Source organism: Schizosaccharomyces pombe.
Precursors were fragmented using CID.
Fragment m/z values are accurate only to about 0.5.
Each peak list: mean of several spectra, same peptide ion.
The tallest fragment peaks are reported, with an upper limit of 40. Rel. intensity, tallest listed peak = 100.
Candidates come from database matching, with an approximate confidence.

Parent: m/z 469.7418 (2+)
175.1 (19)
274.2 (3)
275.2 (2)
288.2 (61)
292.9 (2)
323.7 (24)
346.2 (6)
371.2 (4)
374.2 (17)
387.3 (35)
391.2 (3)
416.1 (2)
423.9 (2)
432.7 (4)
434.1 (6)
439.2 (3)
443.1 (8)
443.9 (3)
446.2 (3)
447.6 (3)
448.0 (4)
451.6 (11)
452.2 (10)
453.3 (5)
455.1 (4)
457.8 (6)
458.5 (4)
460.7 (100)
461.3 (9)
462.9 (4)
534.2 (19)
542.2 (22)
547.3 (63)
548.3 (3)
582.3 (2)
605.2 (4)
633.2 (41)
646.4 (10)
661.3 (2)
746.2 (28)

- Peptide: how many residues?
  The peptide has 7 residues.

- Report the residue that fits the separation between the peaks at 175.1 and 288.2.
  Observed 113.1, residue mass 113.1, matched to leucine or isoleucine (L/I).

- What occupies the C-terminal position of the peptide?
  Arginine, R.

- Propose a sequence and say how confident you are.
  EYVC[Carbamidomethyl]VLR 99%

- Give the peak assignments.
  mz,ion
175.1,y1
274.2,y4^2
288.2,y2
323.7,y5^2
374.2,b3-18
387.3,y3
460.7,precursor-18^2
534.2,b4-18
547.3,y4
548.3,y4 iso1
633.2,b5-18
646.4,y5

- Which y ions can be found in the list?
  y1, y2, y3, y4 and y5.

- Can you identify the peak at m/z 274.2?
  m/z 274.2 is due to y4^2, that is, the last 4 residues (CVLR), charge 2+.

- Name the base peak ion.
  The annotation at m/z 460.7 is precursor-18^2, which stands for the whole peptide after loss of water.

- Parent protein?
  H/ACA ribonucleoprotein complex subunit cbf5 (cbf5, O14007), residues 127 to 133.